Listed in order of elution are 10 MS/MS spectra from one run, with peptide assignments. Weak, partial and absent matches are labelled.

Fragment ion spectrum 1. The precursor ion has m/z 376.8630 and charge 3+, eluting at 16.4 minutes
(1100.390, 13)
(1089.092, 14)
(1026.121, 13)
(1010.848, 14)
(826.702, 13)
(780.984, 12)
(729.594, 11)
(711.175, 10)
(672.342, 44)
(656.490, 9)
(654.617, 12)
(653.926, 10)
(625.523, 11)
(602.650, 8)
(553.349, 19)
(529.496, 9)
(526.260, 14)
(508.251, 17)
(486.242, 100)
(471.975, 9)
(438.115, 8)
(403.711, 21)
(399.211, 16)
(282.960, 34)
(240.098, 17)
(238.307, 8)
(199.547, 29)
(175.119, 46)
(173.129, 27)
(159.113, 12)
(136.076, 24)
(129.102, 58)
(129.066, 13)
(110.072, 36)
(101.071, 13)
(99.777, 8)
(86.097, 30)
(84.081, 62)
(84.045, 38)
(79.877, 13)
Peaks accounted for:
mz,ion
84.045,immonium Q-NH3
101.071,a(1)
110.072,immonium H
175.119,y(1)
240.098,b(2)-NH3
399.211,y(3)
486.242,y(4)
526.260,b(5)-H2O
672.342,y(6)
Putative IDs:
1. QQTVSVSSHR [highly likely, 90%]
Mods: none; Mass error: -1.0 ppm

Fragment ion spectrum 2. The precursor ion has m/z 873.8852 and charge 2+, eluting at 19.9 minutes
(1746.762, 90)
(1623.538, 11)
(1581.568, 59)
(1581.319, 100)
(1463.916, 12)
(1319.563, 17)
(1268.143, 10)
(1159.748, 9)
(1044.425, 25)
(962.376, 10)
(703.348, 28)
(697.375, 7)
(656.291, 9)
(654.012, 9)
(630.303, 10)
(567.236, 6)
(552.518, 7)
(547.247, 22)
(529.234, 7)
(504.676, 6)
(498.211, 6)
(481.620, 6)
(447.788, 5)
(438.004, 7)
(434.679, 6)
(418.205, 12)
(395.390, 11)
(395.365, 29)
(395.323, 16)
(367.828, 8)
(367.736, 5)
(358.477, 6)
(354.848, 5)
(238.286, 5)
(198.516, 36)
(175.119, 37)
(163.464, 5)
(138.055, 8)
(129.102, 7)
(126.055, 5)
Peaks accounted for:
mz,ion
175.119,y(1)
418.205,y(3)
498.211,b(4)
529.234,y(4)-H2O
547.247,y(4)
567.236,b(5)-H2O
703.348,y(5)
1044.425,b(9)
1319.563,y(11)-NH3
1746.762,precursor
Putative IDs:
1. LC[+57.0215]HSSAIC[+57.0215]DRENER [highly likely, 90%]
Mods: carbamidomethylation on C2 and carbamidomethylation on C8; Mass error: -0.9 ppm

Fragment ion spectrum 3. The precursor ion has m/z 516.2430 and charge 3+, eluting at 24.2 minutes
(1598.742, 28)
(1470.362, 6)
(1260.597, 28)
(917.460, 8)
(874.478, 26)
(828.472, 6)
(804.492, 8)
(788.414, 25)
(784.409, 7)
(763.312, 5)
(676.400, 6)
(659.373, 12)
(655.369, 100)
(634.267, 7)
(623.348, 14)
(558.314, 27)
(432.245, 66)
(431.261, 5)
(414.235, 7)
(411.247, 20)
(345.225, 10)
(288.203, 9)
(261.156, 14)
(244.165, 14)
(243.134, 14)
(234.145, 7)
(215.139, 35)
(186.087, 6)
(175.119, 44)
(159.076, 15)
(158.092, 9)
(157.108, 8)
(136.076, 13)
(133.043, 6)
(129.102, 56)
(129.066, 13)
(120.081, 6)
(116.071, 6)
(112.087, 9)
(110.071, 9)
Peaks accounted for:
mz,ion
110.071,immonium H
112.087,immonium R-NH3
120.081,immonium F
157.108,y(1)-H2O
158.092,y(1)-NH3
175.119,y(1)
411.247,y(3)
558.314,y(4)
634.267,b(6)
655.369,y(5)
763.312,b(7)
784.409,y(6)
Putative IDs:
1. SKTSDDEEPFVHR [highly likely, 90%]
Mods: none; Mass error: +0.8 ppm

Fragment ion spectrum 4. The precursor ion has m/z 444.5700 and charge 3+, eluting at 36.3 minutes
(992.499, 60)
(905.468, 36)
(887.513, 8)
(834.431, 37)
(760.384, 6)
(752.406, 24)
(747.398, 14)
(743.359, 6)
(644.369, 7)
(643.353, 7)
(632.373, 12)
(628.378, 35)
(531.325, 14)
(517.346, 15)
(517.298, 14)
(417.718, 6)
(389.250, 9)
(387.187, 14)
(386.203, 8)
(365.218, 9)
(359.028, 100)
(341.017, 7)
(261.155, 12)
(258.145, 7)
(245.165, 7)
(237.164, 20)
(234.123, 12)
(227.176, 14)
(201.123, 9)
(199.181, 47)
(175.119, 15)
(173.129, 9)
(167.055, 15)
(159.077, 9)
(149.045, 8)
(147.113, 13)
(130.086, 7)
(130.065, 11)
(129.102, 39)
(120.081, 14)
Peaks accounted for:
mz,ion
129.102,y(1)-H2O
130.086,y(1)-NH3
147.113,y(1)
258.145,y(2)-H2O
386.203,y(3)-H2O
387.187,y(3)-NH3
517.298,y(4)
743.359,y(6)-NH3
760.384,y(6)
Putative IDs:
1. AKSWVNELQEK [highly likely, 90%]
Mods: none; Mass error: +0.0 ppm
Looks chimeric with: LLLSASDDKTIR (3+, m/z 444.59): y(1) 175.119, b(2) 227.176, y(3) 389.250, y(4) 517.346, y(5) 632.373, y(6) 747.398, y(7) 834.431, y(8) 905.468, y(9) 992.499

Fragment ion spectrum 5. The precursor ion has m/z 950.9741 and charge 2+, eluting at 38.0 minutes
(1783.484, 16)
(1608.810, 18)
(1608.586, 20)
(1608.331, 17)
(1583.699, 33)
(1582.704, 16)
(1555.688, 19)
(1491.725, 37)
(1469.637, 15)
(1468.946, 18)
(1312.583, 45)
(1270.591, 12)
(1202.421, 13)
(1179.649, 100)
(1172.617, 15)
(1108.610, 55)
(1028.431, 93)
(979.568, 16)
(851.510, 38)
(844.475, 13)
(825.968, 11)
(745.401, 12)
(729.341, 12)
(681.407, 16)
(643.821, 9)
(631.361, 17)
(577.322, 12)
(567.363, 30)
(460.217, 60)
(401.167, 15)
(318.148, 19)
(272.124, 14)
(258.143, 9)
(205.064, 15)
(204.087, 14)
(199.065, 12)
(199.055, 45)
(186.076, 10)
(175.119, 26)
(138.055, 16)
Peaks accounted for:
mz,ion
175.119,y(1)
272.124,b(3)
401.167,b(4)
567.363,y(5)-CH4SO
631.361,y(5)
681.407,y(6)-CH4SO
729.341,b(7)
745.401,y(6)
844.475,y(7)
851.510,y(8)-CH4SO
979.568,y(9)-CH4SO
1108.610,y(10)-CH4SO
1172.617,y(10)
1179.649,y(11)-CH4SO
1270.591,b(12)
Putative IDs:
1. AAEEEKAEQAVNPLVM[+15.9949]R [highly likely, 90%]
Mods: oxidation on M16; Mass error: -1.3 ppm

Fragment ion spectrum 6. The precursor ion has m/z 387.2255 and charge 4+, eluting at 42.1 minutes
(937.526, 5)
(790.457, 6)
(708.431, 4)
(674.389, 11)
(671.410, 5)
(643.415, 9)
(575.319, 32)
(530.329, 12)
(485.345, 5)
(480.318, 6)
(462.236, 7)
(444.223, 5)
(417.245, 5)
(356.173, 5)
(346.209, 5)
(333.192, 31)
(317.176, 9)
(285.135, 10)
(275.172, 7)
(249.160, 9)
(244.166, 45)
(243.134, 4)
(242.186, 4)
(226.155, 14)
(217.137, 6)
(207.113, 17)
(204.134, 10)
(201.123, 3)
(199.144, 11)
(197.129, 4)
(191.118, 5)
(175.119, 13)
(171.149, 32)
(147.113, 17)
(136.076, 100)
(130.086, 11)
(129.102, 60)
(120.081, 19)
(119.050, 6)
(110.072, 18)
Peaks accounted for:
mz,ion
110.072,immonium H
120.081,immonium F
129.102,y(1)-H2O
130.086,y(1)-NH3
136.076,immonium Y
147.113,y(1)
226.155,y(2)-H2O
244.166,y(2)
249.160,a(2)
356.173,internal AFH
485.345,y(4)
Putative IDs:
1. LYAFHSQTLKIPK [highly likely, 90%]
Mods: none; Mass error: +0.9 ppm

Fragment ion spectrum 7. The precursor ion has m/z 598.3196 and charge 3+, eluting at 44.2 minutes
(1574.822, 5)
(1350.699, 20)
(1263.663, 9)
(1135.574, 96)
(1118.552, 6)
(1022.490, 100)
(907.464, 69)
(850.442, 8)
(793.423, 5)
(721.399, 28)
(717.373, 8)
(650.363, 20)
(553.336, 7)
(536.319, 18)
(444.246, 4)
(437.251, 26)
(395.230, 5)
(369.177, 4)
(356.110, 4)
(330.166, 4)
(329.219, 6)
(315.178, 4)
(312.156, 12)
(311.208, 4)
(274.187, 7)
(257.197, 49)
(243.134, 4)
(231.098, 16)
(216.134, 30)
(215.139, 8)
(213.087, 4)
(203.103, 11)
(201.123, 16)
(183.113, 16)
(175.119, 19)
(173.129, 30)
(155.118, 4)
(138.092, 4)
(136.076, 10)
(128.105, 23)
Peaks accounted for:
mz,ion
136.076,immonium Y
173.129,a(2)
175.119,y(1)
183.113,b(2)-H2O
201.123,b(2)
203.103,internal TE-CO
213.087,internal TE-H2O
215.139,internal EI-CO
216.134,internal SK
231.098,internal TE
243.134,internal EI
274.187,y(2)
311.208,internal ISK-H2O
312.156,b(3)-H2O
329.219,internal ISK
330.166,b(3)
437.251,y(3)
444.246,internal SKLD
536.319,y(4)
650.363,y(5)
721.399,y(6)
850.442,y(7)
907.464,y(8)
1022.490,y(9)
1118.552,y(10)-NH3
1135.574,y(10)
1263.663,y(11)
1350.699,y(12)
1574.822,y(14)-H2O
Putative IDs:
1. VTEISKLDGEANVYVR [almost certain, 99%]
Mods: none; Mass error: +0.2 ppm

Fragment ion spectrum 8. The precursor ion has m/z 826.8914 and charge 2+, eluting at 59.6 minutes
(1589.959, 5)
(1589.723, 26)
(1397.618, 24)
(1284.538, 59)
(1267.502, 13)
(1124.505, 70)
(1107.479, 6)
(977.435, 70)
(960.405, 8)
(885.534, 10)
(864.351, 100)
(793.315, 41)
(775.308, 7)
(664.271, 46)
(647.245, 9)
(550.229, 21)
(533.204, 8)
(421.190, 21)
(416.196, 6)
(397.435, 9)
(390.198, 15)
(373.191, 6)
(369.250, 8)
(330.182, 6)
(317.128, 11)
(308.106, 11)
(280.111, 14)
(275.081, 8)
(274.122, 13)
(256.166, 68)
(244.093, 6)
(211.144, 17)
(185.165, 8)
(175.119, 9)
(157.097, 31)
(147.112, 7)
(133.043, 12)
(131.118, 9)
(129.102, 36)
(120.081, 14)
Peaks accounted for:
mz,ion
120.081,immonium F
129.102,a(2)
133.043,immonium C(cam)
147.112,y(1)
157.097,b(2)
244.093,internal EN
256.166,b(3)
274.122,internal LC[+57.0215]
275.081,internal NC[+57.0215]
280.111,internal C[+57.0215]F-CO
308.106,internal C[+57.0215]F
369.250,b(4)
373.191,internal VLC[+57.0215]
390.198,y(3)
421.190,internal LC[+57.0215]F
533.204,y(4)-NH3
550.229,y(4)
647.245,y(5)-NH3
664.271,y(5)
775.308,y(6)-H2O
793.315,y(6)
864.351,y(7)
960.405,y(8)-NH3
977.435,y(8)
1107.479,y(9)-NH3
1124.505,y(9)
1267.502,y(10)-NH3
1284.538,y(10)
1397.618,y(11)
Putative IDs:
1. GVVLC[+57.0215]FLAENC[+57.0215]NEK [almost certain, 99%]
Mods: carbamidomethylation on C5 and carbamidomethylation on C11; Mass error: -0.9 ppm

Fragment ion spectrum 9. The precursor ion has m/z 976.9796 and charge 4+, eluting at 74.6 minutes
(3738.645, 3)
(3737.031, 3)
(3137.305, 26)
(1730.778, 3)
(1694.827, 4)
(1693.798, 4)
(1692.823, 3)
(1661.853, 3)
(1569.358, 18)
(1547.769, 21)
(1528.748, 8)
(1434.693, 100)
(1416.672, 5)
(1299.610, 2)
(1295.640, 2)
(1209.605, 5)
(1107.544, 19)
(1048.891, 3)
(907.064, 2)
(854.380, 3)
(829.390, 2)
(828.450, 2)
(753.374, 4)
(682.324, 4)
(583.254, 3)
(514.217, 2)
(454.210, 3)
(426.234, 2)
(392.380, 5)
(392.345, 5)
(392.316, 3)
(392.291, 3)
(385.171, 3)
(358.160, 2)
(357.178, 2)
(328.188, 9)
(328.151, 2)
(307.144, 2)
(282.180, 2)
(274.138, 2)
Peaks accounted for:
mz,ion
274.138,internal SSV
307.144,y(2)
328.151,internal PET
328.188,b(3)
358.160,internal DLE
426.234,internal PSQL
454.210,y(3)
583.254,y(4)
682.324,y(5)
1107.544,y(9)
1416.672,y(12)-H2O
1434.693,y(12)
1547.769,y(13)
1661.853,b(30)++
Putative IDs:
1. VDLESSVVNPAFDHVYATYHLLPETPSQLVEFC[+57.0215]K [about even, 60%]

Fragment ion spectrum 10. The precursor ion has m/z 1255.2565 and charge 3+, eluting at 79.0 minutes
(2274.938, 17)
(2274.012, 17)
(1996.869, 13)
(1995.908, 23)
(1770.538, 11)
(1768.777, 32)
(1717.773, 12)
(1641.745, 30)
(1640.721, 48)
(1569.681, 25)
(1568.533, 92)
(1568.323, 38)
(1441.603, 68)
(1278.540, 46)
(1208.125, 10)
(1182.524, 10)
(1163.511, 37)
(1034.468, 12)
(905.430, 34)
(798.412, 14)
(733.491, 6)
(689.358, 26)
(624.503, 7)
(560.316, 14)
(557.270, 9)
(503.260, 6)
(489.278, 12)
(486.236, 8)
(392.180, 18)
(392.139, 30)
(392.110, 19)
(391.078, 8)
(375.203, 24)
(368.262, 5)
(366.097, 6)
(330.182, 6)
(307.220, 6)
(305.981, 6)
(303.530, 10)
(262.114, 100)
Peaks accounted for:
mz,ion
262.114,b(2)
375.203,b(3)
486.236,b(4)-NH3
489.278,y(4)
503.260,b(4)
557.270,b(5)-NH3
560.316,y(5)
689.358,y(6)
798.412,b(7)-NH3
905.430,y(8)
1034.468,y(9)
1163.511,y(10)
1278.540,y(11)
1441.603,y(12)
1569.681,y(13)
1640.721,y(14)
1768.777,y(15)
1995.908,b(17)
2274.012,y(19)
Putative IDs:
1. FNLQAQLTSLQMDYDNLQAKYDEESEEASNLR [highly likely, 90%]
Mods: none; Mass error: +4.2 ppm

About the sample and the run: The sample was prepared from Schistosoma mansoni. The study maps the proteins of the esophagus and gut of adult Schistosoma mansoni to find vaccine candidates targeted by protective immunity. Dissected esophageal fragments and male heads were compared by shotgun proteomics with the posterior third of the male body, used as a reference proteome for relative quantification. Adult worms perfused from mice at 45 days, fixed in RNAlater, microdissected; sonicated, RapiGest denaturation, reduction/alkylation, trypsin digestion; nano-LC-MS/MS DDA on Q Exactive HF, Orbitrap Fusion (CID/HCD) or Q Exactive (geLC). Peptides were generated by digestion with trypsin.